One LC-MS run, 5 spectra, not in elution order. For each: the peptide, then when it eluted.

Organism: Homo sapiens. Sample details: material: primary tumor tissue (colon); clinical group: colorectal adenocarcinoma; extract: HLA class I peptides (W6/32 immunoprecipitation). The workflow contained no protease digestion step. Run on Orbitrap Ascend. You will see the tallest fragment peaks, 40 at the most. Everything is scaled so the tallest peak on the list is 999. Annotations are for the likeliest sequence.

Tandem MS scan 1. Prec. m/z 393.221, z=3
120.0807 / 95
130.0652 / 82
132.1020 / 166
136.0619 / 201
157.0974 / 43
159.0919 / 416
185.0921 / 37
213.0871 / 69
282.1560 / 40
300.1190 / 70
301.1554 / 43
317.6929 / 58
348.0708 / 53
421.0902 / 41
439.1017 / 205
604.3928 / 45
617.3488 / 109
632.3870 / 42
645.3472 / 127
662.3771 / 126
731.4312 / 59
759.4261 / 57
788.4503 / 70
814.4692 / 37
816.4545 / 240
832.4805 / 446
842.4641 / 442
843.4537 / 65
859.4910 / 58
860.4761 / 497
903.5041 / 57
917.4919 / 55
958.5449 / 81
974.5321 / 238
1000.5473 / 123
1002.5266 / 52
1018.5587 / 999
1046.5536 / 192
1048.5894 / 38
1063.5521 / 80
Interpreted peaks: 132.1020 -> y1; 282.1560 -> b4++; 662.3771 -> b5; 759.4261 -> b6; 860.4761 -> b7; 1046.5536 -> b8; 645.3472 -> b5-NH3; 842.4641 -> b7-H2O; 843.4537 -> b7-NH3; 731.4312 -> a6; 832.4805 -> a7; 1018.5587 -> a8; 159.0919 -> imm. W
Match: YRRSVPTWL, 0.99
Retention time: 72.7 min

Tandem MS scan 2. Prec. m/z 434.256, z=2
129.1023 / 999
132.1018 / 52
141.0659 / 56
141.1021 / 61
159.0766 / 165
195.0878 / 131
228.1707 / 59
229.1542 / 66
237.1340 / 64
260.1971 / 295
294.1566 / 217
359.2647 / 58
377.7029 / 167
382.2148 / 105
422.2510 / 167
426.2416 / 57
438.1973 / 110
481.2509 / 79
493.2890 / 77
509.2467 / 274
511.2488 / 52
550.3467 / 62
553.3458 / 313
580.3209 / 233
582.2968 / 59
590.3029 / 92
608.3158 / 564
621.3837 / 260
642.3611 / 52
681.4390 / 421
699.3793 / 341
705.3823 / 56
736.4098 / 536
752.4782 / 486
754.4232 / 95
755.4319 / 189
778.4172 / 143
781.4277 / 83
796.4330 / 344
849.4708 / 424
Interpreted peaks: 132.1018 -> y1; 260.1971 -> y2; 359.2647 -> y3; 553.3458 -> y5; 681.4390 -> y6; 752.4782 -> y7; 509.2467 -> b5; 608.3158 -> b6; 736.4098 -> b7; 590.3029 -> b6-H2O; 159.0766 -> a2; 481.2509 -> a5; 580.3209 -> a6; 195.0878 -> int GH; 228.1707 -> int VK; 237.1340 -> int HV; 294.1566 -> int GHV; 422.2510 -> int KGHV
Match: DAKGHVKL, 0.99
Retention time: 18.6 min

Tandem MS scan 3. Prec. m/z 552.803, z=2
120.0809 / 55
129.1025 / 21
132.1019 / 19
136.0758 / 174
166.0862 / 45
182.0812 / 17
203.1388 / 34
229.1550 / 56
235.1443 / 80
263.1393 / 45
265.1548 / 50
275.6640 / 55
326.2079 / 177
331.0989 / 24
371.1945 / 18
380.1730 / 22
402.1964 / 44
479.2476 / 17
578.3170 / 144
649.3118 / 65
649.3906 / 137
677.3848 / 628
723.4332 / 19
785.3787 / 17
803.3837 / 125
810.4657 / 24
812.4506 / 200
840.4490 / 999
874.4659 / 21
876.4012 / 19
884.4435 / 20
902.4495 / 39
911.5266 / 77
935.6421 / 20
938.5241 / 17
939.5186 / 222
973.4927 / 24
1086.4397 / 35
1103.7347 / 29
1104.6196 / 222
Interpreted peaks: 166.0862 -> y1; 265.1548 -> y2; 479.2476 -> b4; 578.3170 -> b5; 677.3848 -> b6; 840.4490 -> b7; 939.5186 -> b8; 649.3906 -> a6; 812.4506 -> a7; 911.5266 -> a8; 235.1443 -> int VY-CO; 263.1393 -> int VY; 120.0809 -> imm. F; 136.0758 -> imm. Y
Match: HRGQVVYVF, 0.99
Retention time: 64.7 min

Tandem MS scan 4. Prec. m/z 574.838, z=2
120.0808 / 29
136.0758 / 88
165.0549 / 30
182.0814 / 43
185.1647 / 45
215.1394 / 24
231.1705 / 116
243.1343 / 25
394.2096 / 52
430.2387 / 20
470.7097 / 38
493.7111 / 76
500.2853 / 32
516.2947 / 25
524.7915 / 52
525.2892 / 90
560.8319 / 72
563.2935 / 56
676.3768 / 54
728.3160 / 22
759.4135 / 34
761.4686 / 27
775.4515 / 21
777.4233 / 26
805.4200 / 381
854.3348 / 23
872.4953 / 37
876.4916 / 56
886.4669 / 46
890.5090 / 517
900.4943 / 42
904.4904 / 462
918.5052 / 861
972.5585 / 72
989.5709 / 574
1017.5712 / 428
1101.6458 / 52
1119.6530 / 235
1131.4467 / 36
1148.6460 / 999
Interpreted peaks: 231.1705 -> y2; 563.2935 -> b4; 676.3768 -> b5; 805.4200 -> b6; 918.5052 -> b7; 1017.5712 -> b8; 394.2096 -> b6-H2O++; 900.4943 -> b7-H2O; 500.2853 -> b8-H2O++; 777.4233 -> a6; 890.5090 -> a7; 989.5709 -> a8; 136.0758 -> imm. Y
Match: YRKDLEIVL, 0.99
Retention time: 75.5 min

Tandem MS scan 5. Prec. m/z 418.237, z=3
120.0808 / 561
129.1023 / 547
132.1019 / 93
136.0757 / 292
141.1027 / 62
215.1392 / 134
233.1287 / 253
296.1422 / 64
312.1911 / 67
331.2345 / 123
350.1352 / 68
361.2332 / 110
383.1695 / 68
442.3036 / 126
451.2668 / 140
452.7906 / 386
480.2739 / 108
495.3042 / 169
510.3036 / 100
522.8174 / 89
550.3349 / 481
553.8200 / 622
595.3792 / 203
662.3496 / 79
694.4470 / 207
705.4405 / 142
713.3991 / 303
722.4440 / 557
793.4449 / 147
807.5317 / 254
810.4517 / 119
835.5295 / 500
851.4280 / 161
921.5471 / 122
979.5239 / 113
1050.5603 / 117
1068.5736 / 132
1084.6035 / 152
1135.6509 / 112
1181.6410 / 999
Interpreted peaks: 132.1019 -> y1; 331.2345 -> y3; 793.4449 -> y7; 921.5471 -> y8; 1084.6035 -> y9; 1050.5603 -> b9; 141.1027 -> a2; 350.1352 -> int SDF; 120.0808 -> imm. F; 136.0757 -> imm. Y
Match: APYKSDFLKAL, 0.99
Retention time: 81.7 min